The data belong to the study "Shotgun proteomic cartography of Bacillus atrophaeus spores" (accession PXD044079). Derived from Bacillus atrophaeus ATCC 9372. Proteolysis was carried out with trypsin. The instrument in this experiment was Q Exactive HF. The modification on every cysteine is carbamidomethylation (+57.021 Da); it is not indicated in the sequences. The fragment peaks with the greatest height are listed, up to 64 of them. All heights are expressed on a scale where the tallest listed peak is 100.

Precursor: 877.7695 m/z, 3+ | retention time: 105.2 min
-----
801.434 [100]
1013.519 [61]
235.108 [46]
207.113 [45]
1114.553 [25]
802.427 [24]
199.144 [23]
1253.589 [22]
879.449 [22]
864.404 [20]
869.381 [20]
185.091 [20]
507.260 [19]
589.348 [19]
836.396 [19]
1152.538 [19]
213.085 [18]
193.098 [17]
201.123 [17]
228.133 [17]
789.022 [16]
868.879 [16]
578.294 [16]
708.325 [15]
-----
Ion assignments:
  589.348 y5
  801.434 y7
  1013.519 y9
  507.260 y9 2+
  1114.553 y10
  235.108 b2
  207.113 a2
  185.091 internal PD-CO
  201.123 internal SL
  213.085 internal PD
Possible identities:
#1 SFLGVNGIHAEAGYTTPDPDESLLK (toss-up, 60%)
Precursor neutral mass: 2630.287 Da